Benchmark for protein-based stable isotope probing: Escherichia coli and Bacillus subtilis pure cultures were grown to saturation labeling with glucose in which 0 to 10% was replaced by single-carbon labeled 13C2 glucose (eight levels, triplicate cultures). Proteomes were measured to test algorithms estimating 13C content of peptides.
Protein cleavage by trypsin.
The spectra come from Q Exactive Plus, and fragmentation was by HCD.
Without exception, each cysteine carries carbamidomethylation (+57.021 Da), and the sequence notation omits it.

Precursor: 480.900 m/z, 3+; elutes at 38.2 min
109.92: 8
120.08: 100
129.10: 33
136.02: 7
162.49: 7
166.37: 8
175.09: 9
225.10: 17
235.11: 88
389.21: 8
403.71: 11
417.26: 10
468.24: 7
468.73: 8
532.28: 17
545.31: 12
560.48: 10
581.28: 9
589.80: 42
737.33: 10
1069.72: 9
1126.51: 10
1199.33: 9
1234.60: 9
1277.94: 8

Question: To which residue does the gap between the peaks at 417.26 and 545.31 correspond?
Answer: Taking the difference yields 128.05, in agreement with glutamine (Q), residue mass 128.06.

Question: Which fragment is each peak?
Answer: y3 417.26, y4 545.31, y6^2 403.71, y7^2 468.24, y8^2 532.28, y9^2 589.80, y1-H2O 129.10, y9-NH3^2 581.28, a2 235.11, Imm-F 120.08

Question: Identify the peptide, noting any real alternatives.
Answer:
  DFDKENFQNRK (0.99)

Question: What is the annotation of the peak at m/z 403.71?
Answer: The peak at m/z 403.71 is the ion y6^2, which here means the last 6 residues (NFQNRK), charge 2+.

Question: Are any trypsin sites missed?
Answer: Uncut after K4 and R10; total 2.

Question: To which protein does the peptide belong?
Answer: Peptidase T (pepT, P55179, Bacillus subtilis), residues 284 to 294.